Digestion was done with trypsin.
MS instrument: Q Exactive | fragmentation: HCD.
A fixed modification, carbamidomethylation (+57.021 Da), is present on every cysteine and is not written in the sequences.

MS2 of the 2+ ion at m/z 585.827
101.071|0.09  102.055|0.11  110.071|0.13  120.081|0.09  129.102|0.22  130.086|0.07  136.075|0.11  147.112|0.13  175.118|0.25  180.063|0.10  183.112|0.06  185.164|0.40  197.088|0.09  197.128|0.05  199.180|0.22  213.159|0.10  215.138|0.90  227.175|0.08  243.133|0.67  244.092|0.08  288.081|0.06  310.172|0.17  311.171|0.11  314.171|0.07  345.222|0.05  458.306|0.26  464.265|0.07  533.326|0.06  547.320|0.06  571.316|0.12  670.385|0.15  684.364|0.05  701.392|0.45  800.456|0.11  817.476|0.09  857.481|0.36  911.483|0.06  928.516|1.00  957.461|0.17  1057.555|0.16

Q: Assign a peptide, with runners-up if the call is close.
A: IEAGVNEGLIR
Assignment confidence: 0.99
Could also be: none close

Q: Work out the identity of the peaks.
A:
Imm-E 102.055
y1 175.118
internal LI-CO 199.180
a2 215.138
internal LI 227.175
b2 243.133
internal NE 244.092
b3 314.171
y4 458.306
y6-NH3 684.364
y6 701.392
y7 800.456
y8 857.481
y9-NH3 911.483
y9 928.516
y10 1057.555